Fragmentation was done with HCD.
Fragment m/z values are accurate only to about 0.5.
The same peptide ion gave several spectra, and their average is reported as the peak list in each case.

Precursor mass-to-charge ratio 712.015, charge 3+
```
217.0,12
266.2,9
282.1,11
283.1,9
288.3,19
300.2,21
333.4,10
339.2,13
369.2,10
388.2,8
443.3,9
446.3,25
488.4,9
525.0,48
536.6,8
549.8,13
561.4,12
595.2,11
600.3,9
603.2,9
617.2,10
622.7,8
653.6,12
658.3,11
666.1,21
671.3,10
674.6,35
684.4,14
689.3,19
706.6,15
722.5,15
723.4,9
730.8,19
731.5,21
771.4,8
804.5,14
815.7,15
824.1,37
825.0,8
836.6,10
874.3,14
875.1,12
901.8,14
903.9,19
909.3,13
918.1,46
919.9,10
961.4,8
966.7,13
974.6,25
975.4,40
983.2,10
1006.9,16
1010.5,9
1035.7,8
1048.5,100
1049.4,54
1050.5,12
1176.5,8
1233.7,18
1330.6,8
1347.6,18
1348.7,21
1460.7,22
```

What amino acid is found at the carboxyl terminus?
It is arginine (R).

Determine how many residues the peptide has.
The peptide is 19 residues long.

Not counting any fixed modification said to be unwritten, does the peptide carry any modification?
The answer is no.

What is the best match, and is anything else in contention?
NANSTWLNGQPFDKDLSAR, near certain

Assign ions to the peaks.
1048.5  y9
1049.4  y9 isotope
525.0  y9²⁺
918.1  y16²⁺
975.4  y17²⁺
824.1  y14²⁺
674.6  y12²⁺
446.3  y4
1460.7  y13
300.2  b3
689.3  y6
730.8  y13²⁺
1347.6  y12
1233.7  y11
804.5  y7
549.8  y14³⁺
561.4  y5
282.1  b3-H2O
369.2  b4-H2O
1010.5  y18²⁺
488.4  b5
1176.5  y10
1330.6  b12

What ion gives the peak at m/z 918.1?
The m/z 918.1 peak is y16²⁺, meaning the last 16 residues (STWLNGQPFDKDLSAR), charge 2+.

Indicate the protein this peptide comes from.
Fructokinase (mak, P23917), residues 77 to 95.

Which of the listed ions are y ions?
y4, y5, y6, y7, y9, y10, y11, y12, y13, y14, y16, y17 and y18.

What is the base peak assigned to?
The annotation at m/z 1048.5 is y9, which stands for the last 9 residues (PFDKDLSAR), charge 1+.